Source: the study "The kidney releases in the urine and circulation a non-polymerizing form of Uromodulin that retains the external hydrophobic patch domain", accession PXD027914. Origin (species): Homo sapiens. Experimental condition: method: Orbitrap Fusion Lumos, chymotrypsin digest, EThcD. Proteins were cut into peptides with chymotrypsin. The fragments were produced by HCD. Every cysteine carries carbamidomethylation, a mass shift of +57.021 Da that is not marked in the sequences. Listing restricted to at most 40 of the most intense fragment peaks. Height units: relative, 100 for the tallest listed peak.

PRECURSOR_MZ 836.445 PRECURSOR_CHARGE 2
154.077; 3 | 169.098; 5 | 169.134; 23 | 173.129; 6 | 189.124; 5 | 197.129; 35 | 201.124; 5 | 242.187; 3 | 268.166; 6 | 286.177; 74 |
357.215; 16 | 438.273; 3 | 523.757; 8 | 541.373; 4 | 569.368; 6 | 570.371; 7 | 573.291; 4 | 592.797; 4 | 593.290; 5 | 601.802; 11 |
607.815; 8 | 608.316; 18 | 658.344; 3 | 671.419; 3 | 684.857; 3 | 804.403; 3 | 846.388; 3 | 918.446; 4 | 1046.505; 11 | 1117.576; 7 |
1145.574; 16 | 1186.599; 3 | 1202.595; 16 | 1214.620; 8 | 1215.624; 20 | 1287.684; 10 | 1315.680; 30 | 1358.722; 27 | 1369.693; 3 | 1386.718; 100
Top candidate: TVFDRANNQVGLAPVA
Confidence in the match: 99%
Mods: none; Calculated mass: 1670.8740 Da; Matched intensity: 83%; Cleavages seen: 9 of 15; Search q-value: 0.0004; Neutral mass: 1670.875 Da; Residues the ladder does not order: T1-V2, F3-N7, V15-A16
Marked peaks:
1386.718 → b13
286.177 → y3
197.129 → internal PV
1315.680 → b12
1358.722 → a13
169.134 → internal PV-CO
1202.595 → b11
1145.574 → b10
357.215 → y4
601.802 → b11^2+
1046.505 → b9
1287.684 → a12
523.757 → b9^2+
1117.576 → a10
268.166 → y3-H2O
173.129 → a2
593.290 → b11-NH3^2+
189.124 → y2
169.098 → internal AP
201.124 → b2
573.291 → b10^2+
918.446 → b8
592.797 → b11-H2O^2+
658.344 → b12^2+
684.857 → b13-H2O^2+
1369.693 → b13-NH3
804.403 → b7